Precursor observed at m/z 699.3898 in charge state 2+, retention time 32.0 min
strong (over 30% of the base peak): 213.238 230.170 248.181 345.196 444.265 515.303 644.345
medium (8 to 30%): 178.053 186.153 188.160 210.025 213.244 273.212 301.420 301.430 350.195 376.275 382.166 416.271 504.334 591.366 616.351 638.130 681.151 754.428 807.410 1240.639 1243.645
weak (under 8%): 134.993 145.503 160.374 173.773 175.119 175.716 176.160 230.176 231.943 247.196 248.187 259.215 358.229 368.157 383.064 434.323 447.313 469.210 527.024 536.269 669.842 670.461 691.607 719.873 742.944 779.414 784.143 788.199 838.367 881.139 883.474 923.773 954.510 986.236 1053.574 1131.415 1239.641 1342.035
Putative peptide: [+229.1629]-DVAEYSGAK[+229.1629]
Probability correct: 99%
Theoretical neutral mass: 1396.7604 Da | Precursor mass error: +3.3 ppm | Backbone bonds with an ion: 8 of 8 | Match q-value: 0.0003 | Taxon: Mus musculus | Observed mass: 1396.765 Da | Order not shown by the fragments: none
Peaks accounted for: [(376.275, "y1"), (447.313, "y2"), (504.334, "y3"), (591.366, "y4"), (754.428, "y5"), (883.474, "y6"), (954.510, "y7"), (1053.574, "y8"), (345.196, "b1"), (444.265, "b2"), (515.303, "b3"), (644.345, "b4"), (807.410, "b5"), (416.271, "a2"), (616.351, "a4"), (779.414, "a5"), (230.170, "tag ion")]

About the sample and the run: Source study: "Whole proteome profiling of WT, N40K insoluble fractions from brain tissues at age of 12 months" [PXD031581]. Taxonomy: Mus musculus. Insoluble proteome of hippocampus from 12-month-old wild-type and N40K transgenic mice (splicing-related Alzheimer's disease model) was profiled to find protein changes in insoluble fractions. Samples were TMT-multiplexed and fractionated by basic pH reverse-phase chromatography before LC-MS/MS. Conditions of this sample: run type: fraction series; material: hippocampus; time: 12 months of age; extract: RIPA-insoluble fraction (8 M urea, 2% SDS); tmt mix: wild type and N40K transgenic; fraction: 34. For digestion, trypsin was used. Fragmentation by HCD; spectra measured on Q Exactive HF.